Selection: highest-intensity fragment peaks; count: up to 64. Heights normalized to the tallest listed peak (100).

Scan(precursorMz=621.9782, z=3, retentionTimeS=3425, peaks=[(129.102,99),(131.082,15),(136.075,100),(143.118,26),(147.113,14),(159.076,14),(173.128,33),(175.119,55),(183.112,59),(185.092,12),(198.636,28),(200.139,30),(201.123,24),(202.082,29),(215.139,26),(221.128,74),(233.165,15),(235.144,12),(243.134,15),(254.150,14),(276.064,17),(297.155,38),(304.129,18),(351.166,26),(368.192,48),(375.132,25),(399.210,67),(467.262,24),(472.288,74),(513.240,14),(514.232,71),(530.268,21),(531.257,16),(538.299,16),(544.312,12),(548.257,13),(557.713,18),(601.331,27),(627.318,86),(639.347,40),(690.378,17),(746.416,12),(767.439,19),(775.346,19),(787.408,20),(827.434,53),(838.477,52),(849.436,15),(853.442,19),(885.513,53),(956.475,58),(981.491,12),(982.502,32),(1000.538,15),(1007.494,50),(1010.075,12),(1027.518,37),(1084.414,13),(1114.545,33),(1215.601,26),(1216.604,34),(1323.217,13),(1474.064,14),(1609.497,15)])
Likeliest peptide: SNLATPSSVGYWEPVTR
Confidence: fairly high
Modifications: none
Elemental formula: C83H126N22O27
Calculated mass: 1862.9163 Da
Explained intensity: 22%
Cleavages seen: 6 of 16
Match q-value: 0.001
From protein: Titin (A0A5K4F423)
Species: Schistosoma mansoni
Order taken from the database: S1-N2, L3-V9, G10-Y11, P14-T16
Fragment annotation: {"imm Y": 136.075, "y1": 175.119, "b2": 202.082, "b3-H2O": 297.155, "b4-H2O": 368.192, "y4": 472.288, "y5": 601.331, "y6": 787.408, "y8": 1007.494}
Likely also present: QVGTYVTSAESLLDSHR, 3+, precursor 621.65. Ions: y3 399.210, y5 627.318, y7 827.434, y8 956.475, y9 1027.518, y10 1114.545, y11 1215.601

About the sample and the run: Material from Schistosoma mansoni was analysed. Sample details: material: esophageal fragment of adult worm; time: adult, 45 days after mouse infection. Digestion: trypsin. Instrument: Q Exactive HF.